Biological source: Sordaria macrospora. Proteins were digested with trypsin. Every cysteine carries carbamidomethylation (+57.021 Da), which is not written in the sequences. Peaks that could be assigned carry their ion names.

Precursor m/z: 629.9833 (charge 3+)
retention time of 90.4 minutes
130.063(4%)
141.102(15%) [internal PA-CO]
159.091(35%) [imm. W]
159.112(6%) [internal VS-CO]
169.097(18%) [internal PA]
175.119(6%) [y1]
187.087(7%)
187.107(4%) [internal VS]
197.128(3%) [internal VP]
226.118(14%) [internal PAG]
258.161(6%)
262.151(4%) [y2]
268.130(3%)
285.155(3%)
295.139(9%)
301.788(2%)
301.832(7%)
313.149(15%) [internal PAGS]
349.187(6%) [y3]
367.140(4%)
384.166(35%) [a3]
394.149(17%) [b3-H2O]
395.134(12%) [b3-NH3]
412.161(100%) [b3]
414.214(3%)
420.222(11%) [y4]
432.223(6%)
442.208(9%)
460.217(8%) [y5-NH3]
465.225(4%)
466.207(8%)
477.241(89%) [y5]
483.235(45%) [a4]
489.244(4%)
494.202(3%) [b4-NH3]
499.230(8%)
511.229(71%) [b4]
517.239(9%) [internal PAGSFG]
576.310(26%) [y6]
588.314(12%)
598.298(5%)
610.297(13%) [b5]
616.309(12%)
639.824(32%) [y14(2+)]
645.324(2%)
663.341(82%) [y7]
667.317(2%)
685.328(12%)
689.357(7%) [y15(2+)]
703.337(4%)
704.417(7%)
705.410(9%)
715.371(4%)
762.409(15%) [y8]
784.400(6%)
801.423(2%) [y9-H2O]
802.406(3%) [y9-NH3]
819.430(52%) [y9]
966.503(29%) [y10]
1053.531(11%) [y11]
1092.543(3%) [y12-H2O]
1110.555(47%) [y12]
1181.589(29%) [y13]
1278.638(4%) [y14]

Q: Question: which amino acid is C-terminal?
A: That is arginine (R).

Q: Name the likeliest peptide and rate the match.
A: [Gln->pyro-Glu]-QNWVVPAGSFGVSVGASSR, probability 99%

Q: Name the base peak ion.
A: mz=412.161; ion=b3; description=the first 3 residues (QNW), charge 1+

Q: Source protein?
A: Beta-glucosidase cel3A (SMACR_05638, A0A8S8ZIP8), residues 706 to 724.